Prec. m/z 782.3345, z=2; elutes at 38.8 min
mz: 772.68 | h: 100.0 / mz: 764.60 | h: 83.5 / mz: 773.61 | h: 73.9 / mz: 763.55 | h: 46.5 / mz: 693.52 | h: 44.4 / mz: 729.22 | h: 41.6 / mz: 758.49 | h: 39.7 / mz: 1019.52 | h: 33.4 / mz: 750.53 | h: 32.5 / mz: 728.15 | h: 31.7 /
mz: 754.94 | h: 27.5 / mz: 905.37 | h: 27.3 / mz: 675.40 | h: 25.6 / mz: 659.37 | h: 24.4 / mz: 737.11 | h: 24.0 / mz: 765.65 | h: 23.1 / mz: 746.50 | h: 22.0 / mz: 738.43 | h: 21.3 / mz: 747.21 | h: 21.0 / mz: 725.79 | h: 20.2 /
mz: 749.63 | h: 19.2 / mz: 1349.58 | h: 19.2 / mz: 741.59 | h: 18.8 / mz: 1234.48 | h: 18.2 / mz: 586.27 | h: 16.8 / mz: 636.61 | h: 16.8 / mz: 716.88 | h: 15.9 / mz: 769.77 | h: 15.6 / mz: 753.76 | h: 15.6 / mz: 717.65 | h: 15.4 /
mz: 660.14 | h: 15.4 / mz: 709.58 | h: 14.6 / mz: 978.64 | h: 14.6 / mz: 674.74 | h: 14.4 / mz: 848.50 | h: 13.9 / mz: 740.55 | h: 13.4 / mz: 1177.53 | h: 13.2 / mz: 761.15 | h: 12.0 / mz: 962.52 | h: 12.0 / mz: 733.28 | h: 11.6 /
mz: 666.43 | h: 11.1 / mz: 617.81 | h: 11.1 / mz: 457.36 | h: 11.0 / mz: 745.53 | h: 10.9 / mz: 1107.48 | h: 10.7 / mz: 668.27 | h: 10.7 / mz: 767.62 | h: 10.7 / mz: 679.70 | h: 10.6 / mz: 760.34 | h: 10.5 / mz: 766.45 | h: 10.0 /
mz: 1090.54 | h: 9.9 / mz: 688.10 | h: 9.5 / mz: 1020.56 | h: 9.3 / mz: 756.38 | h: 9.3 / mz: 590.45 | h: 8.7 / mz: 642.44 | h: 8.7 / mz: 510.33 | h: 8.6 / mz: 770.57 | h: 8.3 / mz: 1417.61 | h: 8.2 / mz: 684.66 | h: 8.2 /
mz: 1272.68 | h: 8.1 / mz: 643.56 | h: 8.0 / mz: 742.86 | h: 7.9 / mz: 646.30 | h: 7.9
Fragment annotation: y3 = 457.36, y7^2+ = 510.33, y4 = 586.27, y9^2+ = 617.81, b6 = 659.37, y10^2+ = 675.40, y11^2+ = 725.79, y5 = 758.49, y6 = 905.37, y7 = 1019.52, y7 13C = 1020.56, b9-NH3 = 1090.54, b9 = 1107.48, y9 = 1234.48, y10 = 1349.58, b11 = 1417.61
Match: LTDSQNFD[Carbamidomethyl]EYM[Oxidation]K
How sure: 0.85
Also possible: LTDSQNFDE[Carbamidomethyl]YM[Oxidation]K (prob. 0.05)
The doubt is over which residue is modified.
Modified residues: carbamidomethylation on D8 and oxidation on M11
Species: Mus musculus
Observed mass: 1562.654 Da

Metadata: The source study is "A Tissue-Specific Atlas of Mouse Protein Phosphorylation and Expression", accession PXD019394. The sample was taken from Mus musculus. Sample conditions: run type: fraction series; material: brain; extract: whole proteome, in-gel tryptic digest; fraction: 12. Protease: trypsin. Fragmentation was carried out by CID, with LTQ Orbitrap as the instrument. Expect fragment mass errors of up to 0.5 m/z.